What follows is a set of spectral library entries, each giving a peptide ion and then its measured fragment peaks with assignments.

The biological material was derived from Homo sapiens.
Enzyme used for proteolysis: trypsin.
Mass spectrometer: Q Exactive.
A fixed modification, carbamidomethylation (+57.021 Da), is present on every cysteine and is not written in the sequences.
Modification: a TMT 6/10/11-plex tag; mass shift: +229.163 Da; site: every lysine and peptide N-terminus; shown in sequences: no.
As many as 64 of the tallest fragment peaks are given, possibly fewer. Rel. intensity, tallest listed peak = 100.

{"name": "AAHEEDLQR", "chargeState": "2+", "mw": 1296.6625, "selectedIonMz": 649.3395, "mzs": [110.071, 112.050, 112.086, 113.071, 115.086, 116.070, 120.081, 136.062, 136.075, 147.112, 156.077, 158.092, 173.832, 175.119, 176.159, 188.159, 191.115, 191.143, 195.076, 221.103, 226.082, 227.102, 230.170, 247.441, 248.181, 255.144, 255.156, 258.361, 262.150, 263.191, 269.124, 273.212, 278.885, 301.207, 319.677, 354.311, 372.244, 378.956, 384.195, 416.261, 441.711, 497.273, 502.946, 509.302, 531.289, 585.293, 638.348, 800.430, 882.415, 997.468, 1095.036, 1139.533, 1140.541, 1142.559, 1305.646], "intensities": [35, 26, 24, 9, 16, 23, 13, 43, 13, 7, 7, 35, 7, 100, 8, 14, 11, 8, 7, 18, 8, 11, 49, 7, 30, 9, 9, 8, 62, 35, 9, 18, 8, 27, 20, 8, 29, 7, 11, 41, 31, 40, 8, 15, 9, 21, 13, 8, 22, 10, 8, 9, 17, 13, 9], "ion": ["immonium H", "", "immonium R-NH3", "", "", "", "", "", "", "", "", "y1-NH3", "", "y1", "", "", "", "", "", "", "", "", "whole tag", "", "", "", "", "", "", "", "", "a1", "", "b1", "b4++", "", "b2", "", "b5++", "y3", "b6++", "", "", "b3", "y4", "", "b4", "", "b6", "y8", "", "", "", "", ""]}
Assignment confidence: 0.99

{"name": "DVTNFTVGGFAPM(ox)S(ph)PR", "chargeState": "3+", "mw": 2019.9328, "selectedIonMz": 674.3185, "mzs": [120.080, 158.092, 167.081, 173.128, 175.118, 177.102, 230.169, 231.112, 262.117, 264.154, 272.171, 273.211, 315.258, 324.166, 328.128, 341.192, 342.132, 343.252, 345.196, 376.274, 416.269, 436.720, 444.264, 445.233, 445.725, 458.280, 493.251, 501.286, 521.281, 527.301, 545.312, 585.280, 592.318, 607.311, 608.321, 615.326, 619.257, 624.854, 625.355, 631.359, 633.859, 634.360, 640.383, 641.342, 641.390, 656.315, 659.354, 683.254, 739.385, 778.427, 790.426, 796.406, 806.421, 853.428, 871.439, 889.458, 906.451, 907.467, 917.424, 952.496, 1091.570, 1093.585, 1094.584, 1120.582], "intensities": [100, 5, 4, 7, 17, 4, 28, 4, 7, 6, 39, 4, 5, 7, 6, 6, 4, 4, 24, 5, 10, 5, 26, 4, 5, 10, 4, 4, 19, 9, 21, 11, 9, 4, 8, 4, 4, 16, 21, 10, 10, 11, 4, 5, 6, 5, 65, 6, 5, 14, 5, 10, 21, 30, 8, 24, 4, 12, 7, 8, 4, 5, 7, 4], "ion": ["immonium F", "y1-NH3", "", "", "y1", "", "whole tag", "", "internal-NF", "", "y2", "", "", "", "", "y3-H3PO4", "y5++", "", "b1", "", "a2", "", "b2", "", "", "", "", "", "", "b3-H2O", "b3", "y5-H3PO4", "", "", "", "", "y5-CH4SO", "", "", "a4", "", "", "", "b4-H2O", "", "y6-H3PO4", "b4", "y5", "", "a5", "", "", "b5", "", "", "b6-H2O", "", "b6", "y9-H3PO4", "", "", "", "", "b9"]}
Assignment confidence: 0.99